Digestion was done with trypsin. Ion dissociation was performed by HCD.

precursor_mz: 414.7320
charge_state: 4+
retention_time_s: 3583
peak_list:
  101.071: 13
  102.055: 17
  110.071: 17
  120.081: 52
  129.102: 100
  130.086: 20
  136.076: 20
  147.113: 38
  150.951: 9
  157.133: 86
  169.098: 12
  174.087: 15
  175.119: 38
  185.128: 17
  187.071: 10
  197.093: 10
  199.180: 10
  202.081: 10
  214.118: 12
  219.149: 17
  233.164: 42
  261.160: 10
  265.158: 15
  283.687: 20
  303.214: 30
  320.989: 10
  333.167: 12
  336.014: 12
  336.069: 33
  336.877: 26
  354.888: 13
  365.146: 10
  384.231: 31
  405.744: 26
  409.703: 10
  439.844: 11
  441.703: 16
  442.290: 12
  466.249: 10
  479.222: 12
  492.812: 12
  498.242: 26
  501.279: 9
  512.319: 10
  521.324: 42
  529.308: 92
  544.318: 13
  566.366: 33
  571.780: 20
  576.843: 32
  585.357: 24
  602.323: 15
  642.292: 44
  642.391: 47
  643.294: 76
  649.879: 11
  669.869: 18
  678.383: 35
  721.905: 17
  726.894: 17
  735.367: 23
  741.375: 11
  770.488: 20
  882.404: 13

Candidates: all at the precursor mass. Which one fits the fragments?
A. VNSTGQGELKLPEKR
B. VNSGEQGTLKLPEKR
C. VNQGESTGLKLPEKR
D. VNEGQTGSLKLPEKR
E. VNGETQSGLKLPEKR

VNSGEQGTLKLPEKR, choice B.

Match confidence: 0.99
Explained peaks:
101.071  immonium Q
102.055  immonium E
175.119  y1
197.093  b2-NH3
214.118  b2
265.158  y4^2
303.214  y2
442.290  y7^2
492.812  y8^2
512.319  y9-H2O^2
521.324  y9^2
529.308  y4
576.843  y10-NH3^2
585.357  y10^2
642.391  y5
649.879  y11^2
669.869  y12-NH3^2
678.383  y12^2
721.905  y13^2
770.488  y6